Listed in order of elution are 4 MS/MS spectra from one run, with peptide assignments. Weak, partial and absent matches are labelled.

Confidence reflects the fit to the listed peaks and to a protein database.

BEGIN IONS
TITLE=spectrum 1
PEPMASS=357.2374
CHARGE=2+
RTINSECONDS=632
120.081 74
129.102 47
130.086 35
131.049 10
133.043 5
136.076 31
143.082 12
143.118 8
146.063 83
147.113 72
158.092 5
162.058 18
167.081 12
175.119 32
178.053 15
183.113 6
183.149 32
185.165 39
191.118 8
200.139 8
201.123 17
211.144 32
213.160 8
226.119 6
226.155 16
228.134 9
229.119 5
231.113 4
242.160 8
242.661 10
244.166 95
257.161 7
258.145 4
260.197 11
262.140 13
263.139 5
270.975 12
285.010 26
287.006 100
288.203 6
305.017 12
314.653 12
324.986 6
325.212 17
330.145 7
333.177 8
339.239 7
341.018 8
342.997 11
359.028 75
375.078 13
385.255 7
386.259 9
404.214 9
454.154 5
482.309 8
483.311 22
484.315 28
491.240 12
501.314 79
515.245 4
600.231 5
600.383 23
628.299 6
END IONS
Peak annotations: no ion series assigned
Candidate: unassigned
Observed mass: 712.460 Da

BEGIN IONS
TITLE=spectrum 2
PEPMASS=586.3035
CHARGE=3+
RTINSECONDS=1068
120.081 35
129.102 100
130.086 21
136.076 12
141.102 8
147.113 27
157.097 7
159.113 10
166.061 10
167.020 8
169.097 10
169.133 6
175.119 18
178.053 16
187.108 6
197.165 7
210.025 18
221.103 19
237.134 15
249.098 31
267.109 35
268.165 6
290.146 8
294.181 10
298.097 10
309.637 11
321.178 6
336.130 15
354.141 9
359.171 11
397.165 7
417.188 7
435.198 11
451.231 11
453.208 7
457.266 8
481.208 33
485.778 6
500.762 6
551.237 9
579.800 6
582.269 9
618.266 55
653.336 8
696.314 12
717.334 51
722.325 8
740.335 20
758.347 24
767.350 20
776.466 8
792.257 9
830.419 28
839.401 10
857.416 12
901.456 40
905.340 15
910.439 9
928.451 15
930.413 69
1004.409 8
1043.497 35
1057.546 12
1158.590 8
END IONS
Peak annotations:
175.119: y1
618.266: b5
717.334: b6
830.419: b7
901.456: b8
120.081: Imm-F
Candidate: DMLFQ[Ammonia-loss]VLALEEPNVR, 35%
Observed mass: 1755.889 Da

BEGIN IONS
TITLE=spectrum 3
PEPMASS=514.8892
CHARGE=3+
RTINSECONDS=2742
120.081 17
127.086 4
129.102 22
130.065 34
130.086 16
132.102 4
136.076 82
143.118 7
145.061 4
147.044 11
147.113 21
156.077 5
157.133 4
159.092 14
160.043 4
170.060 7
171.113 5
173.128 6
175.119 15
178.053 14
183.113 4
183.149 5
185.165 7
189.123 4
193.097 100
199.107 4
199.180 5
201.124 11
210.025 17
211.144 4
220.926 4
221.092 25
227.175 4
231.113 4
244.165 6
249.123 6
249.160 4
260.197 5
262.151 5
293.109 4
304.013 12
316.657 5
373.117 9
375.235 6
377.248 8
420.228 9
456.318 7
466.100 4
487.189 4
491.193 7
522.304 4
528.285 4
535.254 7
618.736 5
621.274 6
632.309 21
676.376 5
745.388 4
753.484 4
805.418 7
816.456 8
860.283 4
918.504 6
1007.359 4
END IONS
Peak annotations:
147.113: y1
260.197: y2
420.228: y3
535.254: y4
632.309: y5
316.657: y5++
745.388: y6
221.092: b2
129.102: y1-H2O
130.086: y1-NH3
193.097: a2
143.118: LG-CO internal
171.113: LG internal
183.149: LP-CO internal
211.144: LP internal
373.117: PDC[Carbamidomethyl] internal
136.076: Imm-Y
Candidate: GYLGPEQLPDC[Carbamidomethyl]LK, carrying an iron(III) ion in place of three protons (+52.911 Da) at an undetermined site, 90%
Source protein: Malate dehydrogenase, mitochondrial (MDH2, P40926)
Observed mass: 1541.646 Da

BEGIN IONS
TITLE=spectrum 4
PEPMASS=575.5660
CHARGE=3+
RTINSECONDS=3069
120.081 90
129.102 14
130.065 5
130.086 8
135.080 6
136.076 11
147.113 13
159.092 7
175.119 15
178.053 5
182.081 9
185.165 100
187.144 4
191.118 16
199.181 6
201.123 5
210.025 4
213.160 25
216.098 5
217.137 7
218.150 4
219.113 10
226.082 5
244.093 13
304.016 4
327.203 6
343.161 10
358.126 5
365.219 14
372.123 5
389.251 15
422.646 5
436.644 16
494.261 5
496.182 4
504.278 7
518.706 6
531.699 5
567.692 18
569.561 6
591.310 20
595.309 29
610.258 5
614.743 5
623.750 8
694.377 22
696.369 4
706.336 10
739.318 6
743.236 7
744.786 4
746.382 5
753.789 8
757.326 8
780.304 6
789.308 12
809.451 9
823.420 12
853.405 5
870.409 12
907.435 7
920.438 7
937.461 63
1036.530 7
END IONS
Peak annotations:
175.119: y1
389.251: y3
504.278: y4
591.310: y5
706.336: y6
853.405: y7
623.750: y10++
753.789: y12++
789.308: y13++
219.113: b2
743.236: b6
614.743: y10-H2O++
744.786: y12-H2O++
780.304: y13-H2O++
191.118: a2
569.561: prec-H2O+++
120.081: Imm-F
Candidate: FAMEPEEFDSDTLR with a calcium ion in place of two protons (+37.947 Da); the site is not settled, 90%
Source protein: Protein disulfide-isomerase A4 (PDIA4, P13667)
Observed mass: 1723.676 Da

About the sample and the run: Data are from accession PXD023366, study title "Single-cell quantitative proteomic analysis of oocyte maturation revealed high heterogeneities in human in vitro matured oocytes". The sample was prepared from Homo sapiens. Conditions of this sample: material: oocyte (single cell); time: germinal vesicle stage; treatment: none (immature). Protease: trypsin. Setup: Q Exactive HF, HCD.